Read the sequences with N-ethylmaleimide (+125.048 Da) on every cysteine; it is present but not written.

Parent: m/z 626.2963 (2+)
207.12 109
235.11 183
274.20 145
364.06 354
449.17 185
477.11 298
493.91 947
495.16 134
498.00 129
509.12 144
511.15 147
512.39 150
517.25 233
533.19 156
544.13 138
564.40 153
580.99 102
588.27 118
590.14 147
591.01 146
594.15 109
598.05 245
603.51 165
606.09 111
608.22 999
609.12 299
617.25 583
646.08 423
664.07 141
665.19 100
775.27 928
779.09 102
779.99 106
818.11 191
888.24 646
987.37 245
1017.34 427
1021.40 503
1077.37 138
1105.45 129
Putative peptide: YAEIEENEVR
Est. probability: 99%
Modifications: none
Chemical formula: C53H82N14O21
Precursor mass error: +0.1 ppm
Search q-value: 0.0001
Order not shown by the fragments: Y1-A2, N7-E8
Matched peaks: a2 207.12; b2 235.11; y2 274.20; b3 364.06; a4 449.17; b4 477.11; y8++ 509.12; y4 517.25; b5-H2O 588.27; b5 606.09; precursor-H2O++ 617.25; y5 646.08; y6 775.27; y7 888.24; y8 1017.34; b9 1077.37

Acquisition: Protein cleavage by trypsin. The peptide ions were fragmented by CID; the mass spectrometer was Orbitrap Fusion Lumos. Fragment m/z values are accurate only to about 0.5.